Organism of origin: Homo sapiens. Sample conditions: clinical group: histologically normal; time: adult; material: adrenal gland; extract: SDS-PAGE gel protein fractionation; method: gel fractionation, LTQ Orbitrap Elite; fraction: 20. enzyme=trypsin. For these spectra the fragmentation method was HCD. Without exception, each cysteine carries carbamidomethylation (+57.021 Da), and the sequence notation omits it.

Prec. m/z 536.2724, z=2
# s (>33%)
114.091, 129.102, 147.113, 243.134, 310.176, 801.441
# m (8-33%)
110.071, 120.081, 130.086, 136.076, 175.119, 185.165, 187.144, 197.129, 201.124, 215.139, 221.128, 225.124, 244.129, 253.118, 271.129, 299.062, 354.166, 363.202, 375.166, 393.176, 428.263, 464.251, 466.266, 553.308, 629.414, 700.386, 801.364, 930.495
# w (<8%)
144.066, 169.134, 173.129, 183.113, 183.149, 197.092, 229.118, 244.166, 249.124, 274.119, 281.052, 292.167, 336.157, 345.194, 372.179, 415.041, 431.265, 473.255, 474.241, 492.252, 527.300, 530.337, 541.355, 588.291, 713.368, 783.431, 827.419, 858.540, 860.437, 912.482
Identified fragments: y1 at 147.113, y2 at 310.176, y4 at 466.266, b2 at 271.129, b3 at 372.179, y1-18 at 129.102, y1-17 at 130.086, y2-18 at 292.167, y4-17^2 at 225.124, b2-18 at 253.118, b3-18 at 354.166, a1 at 114.091, a2 at 243.134, TF-28 internal at 221.128, SGV internal at 244.129, TF internal at 249.124, TFS internal at 336.157, TFSG internal at 393.176, imm F at 120.081, imm Y at 136.076
Best candidate: (ac)-VETFSGVYK (high, 99%)
PTMs: acetylation on the N-terminus
Theoretical neutral mass: 1070.5284 Da
Precursor mass error: +1.7 ppm
Share of listed intensity explained: 52%
Bonds covered: 5 of 8
From protein: Small ribosomal subunit protein eS7 (RPS7, P62081)
Residues: 170-178